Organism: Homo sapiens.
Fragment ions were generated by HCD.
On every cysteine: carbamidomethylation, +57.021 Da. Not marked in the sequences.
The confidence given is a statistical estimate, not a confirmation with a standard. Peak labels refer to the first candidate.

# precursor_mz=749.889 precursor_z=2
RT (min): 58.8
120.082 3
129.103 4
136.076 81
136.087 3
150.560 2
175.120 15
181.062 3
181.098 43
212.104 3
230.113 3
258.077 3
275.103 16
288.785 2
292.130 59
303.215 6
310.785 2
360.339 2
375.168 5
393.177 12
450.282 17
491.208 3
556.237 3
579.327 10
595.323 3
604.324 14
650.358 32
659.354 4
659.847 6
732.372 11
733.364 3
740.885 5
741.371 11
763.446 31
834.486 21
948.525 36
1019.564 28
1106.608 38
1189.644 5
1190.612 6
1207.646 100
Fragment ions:
175.120: y1 +R
303.215: y2 +K
450.282: y3 +F
579.327: y4 +E
650.358: y5 +A
763.446: y6 +L
834.486: y7 +A
948.525: y8 +N
1019.564: y9 +A
1106.608: y10 +S
1207.646: y11 +T
604.324: y11++
292.130: b2 +YQ
393.177: b3 +T
1189.644: y11-H2O
1190.612: y11-NH3
595.323: y11-H2O++
659.354: y12-H2O++
659.847: y12-NH3++
275.103: b2-NH3
375.168: b3-H2O
740.885: precursor-H2O++
741.371: precursor-NH3++
212.104: QT-H2O internal
230.113: QT internal
120.082: immonium F
136.076: immonium Y
Proposed peptide: YQTSANALAEFKR
How sure: very strong
Modifications: none; Molecular formula: C66H103N19O21; Neutral mass: 1497.763 Da